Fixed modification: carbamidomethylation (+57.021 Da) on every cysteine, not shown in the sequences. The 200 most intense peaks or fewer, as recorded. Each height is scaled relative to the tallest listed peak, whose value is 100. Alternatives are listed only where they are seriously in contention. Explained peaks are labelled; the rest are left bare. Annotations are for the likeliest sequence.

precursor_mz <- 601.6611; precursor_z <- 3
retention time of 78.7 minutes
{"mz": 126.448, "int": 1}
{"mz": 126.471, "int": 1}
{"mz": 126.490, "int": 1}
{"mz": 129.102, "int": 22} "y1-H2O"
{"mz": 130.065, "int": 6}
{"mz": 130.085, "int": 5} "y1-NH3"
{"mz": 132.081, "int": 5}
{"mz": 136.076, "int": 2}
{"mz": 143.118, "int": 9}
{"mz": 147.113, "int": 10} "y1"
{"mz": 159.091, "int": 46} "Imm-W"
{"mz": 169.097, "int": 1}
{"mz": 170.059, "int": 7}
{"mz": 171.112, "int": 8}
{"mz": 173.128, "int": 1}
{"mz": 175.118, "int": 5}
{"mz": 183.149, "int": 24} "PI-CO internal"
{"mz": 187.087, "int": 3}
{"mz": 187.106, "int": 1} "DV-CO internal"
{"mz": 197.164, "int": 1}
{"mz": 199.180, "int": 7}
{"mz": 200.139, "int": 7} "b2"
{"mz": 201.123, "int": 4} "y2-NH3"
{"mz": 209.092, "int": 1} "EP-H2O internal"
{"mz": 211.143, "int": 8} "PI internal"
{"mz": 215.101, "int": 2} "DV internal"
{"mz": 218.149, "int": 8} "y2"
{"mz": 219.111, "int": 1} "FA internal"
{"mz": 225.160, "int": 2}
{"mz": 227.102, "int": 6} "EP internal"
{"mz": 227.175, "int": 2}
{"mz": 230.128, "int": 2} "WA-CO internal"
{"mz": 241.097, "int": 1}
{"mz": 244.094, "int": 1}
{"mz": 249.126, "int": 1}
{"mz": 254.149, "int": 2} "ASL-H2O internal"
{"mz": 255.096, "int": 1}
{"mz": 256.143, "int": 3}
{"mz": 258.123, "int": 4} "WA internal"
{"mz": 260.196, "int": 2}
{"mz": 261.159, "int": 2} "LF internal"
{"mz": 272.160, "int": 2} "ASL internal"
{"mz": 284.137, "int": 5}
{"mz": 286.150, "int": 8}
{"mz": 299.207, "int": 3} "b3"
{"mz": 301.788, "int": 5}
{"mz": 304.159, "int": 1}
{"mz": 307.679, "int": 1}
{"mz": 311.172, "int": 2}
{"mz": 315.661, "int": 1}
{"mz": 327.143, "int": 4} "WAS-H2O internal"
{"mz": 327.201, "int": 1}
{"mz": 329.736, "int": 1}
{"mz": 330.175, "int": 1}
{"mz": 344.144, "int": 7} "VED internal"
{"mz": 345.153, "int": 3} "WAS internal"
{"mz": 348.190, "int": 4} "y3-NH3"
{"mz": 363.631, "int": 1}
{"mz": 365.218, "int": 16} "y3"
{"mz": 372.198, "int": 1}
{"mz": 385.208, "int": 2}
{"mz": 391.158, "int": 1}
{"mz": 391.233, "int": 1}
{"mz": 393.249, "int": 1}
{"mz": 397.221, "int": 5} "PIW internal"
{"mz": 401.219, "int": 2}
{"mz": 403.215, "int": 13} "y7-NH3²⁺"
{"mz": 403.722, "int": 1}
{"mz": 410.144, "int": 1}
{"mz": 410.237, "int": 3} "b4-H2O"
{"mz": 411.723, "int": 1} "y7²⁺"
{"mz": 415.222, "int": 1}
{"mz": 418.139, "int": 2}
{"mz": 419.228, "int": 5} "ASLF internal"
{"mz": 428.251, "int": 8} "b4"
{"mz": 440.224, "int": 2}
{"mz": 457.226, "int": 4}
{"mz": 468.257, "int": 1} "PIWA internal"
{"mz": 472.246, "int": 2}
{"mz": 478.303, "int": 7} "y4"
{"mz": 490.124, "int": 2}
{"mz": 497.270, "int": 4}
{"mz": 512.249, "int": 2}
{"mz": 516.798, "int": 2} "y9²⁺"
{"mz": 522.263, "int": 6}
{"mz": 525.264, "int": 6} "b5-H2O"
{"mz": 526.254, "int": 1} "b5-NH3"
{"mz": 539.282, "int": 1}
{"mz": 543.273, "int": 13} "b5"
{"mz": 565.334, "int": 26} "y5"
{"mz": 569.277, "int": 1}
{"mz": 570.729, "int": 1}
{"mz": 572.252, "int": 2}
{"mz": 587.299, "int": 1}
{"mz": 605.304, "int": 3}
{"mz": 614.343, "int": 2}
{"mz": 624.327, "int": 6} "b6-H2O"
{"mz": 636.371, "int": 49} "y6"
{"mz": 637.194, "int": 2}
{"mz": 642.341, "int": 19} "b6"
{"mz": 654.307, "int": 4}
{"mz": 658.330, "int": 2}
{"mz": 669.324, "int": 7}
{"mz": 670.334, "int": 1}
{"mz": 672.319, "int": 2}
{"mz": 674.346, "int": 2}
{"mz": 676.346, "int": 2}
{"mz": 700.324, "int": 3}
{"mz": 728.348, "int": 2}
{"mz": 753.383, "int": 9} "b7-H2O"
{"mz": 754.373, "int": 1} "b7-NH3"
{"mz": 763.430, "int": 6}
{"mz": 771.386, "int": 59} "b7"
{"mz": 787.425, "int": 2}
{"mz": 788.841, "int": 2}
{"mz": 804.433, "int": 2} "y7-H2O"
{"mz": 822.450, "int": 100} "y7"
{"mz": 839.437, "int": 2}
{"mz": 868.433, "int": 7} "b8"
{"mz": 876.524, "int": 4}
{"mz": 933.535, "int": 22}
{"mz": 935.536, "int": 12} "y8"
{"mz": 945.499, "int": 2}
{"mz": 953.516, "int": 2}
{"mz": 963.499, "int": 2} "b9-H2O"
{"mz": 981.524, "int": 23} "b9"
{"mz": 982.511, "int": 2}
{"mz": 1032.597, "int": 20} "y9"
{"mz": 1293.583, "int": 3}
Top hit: AKVEDVEPIWASLFAK - 0.99
PTMs: none
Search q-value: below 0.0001
Source protein: Large ribosomal subunit protein P1 (SMACR_05520, A0A8S8ZTY9)
Residues: 34-49
Specificity: one end was not made by the enzyme

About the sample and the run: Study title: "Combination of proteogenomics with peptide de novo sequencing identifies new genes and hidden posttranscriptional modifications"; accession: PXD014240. The biological source of the sample is Sordaria macrospora. Sample conditions: strain: R19027 (wild type); genotype: wild type; genome: PRJNA391581; material: mycelium; time: 7 days; medium: BMM liquid medium; method: trypsin digestion, pH 8. The protease used was trypsin.